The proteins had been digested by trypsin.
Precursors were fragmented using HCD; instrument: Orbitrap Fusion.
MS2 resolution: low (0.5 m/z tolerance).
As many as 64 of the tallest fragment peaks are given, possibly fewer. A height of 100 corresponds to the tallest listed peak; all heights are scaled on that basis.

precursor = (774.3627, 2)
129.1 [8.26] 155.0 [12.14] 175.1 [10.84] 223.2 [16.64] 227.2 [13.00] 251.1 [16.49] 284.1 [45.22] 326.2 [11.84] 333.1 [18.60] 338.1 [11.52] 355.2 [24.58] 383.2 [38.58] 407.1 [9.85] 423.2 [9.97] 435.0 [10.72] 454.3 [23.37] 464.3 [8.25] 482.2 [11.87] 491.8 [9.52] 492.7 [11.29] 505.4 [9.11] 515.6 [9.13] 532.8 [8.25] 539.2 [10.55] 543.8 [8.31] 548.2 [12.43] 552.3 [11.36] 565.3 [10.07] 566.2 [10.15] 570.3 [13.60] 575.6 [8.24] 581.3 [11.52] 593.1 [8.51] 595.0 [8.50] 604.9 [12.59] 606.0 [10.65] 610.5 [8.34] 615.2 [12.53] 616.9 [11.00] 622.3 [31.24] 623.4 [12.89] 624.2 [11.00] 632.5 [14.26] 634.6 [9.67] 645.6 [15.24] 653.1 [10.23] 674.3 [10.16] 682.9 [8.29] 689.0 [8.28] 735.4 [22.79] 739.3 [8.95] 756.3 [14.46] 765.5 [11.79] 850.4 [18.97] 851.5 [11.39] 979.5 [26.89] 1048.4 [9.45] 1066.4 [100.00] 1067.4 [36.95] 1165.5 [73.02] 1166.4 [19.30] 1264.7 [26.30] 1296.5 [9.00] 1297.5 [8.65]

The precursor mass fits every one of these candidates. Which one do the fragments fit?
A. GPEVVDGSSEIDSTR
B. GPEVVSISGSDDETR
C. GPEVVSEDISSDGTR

Answer: C (GPEVVSEDISSDGTR).

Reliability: near certain, 99%
Peak annotations: 1066.4 y10 | 1165.5 y11 | 284.1 b3 | 383.2 b4 | 1067.4 y10 isotope | 622.3 y6 | 979.5 y9 | 1264.7 y12 | 355.2 a4 | 454.3 a5 | 735.4 y7 | 1166.4 y11 isotope | 850.4 y8 | 333.1 y3 | 623.4 y6 isotope | 155.0 b2 | 482.2 b5 | 765.5 precursor-H2O(2+) | 851.5 y8 isotope | 175.1 y1 | 464.3 b5-H2O